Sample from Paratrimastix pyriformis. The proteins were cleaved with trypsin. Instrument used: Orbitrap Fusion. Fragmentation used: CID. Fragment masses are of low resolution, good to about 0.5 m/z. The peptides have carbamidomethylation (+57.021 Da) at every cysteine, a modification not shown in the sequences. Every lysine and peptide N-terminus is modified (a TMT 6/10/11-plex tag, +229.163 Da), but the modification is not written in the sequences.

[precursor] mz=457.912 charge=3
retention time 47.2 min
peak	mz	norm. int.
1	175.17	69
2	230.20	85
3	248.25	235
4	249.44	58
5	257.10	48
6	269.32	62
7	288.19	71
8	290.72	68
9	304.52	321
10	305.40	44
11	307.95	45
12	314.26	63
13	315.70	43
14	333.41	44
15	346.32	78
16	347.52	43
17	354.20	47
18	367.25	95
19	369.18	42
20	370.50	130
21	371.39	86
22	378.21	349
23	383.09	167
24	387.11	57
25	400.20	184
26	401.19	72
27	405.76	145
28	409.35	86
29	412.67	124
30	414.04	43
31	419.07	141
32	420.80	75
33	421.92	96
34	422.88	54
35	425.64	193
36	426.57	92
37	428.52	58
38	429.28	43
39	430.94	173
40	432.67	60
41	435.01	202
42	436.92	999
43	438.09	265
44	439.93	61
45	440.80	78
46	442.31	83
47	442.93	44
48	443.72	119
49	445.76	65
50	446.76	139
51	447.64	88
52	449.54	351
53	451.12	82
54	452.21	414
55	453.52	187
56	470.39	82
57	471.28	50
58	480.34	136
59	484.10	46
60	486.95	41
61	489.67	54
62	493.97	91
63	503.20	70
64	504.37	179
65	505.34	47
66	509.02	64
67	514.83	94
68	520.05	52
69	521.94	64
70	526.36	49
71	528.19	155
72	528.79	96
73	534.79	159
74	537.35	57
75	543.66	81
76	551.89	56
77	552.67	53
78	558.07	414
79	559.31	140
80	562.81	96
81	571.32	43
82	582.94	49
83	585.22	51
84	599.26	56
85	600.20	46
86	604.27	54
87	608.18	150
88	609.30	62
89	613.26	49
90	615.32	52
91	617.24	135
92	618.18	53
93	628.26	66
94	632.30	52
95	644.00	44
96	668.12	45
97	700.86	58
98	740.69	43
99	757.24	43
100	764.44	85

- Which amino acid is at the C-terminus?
  R, arginine.

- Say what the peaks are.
  y1 175.17
b3^2+ or y2 304.52
b1 367.25
b4^2+ 378.21
y6^2+ 383.09
b5^2+ 435.01
y7^2+ 446.76
b6^2+ 470.39
b2 480.34
y4 504.37
y4 iso1 505.34
b7^2+ 534.79
y5 617.24
y5 iso1 618.18
y6 764.44

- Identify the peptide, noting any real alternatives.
  #1 HLQM[Oxidation]LAEER [0.95]

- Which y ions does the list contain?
  y1, y4, y5, y6 and y7.

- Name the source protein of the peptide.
  97 kDa heat shock protein (PAPYR_1497, A0ABQ8UTH8), residues 694 to 702.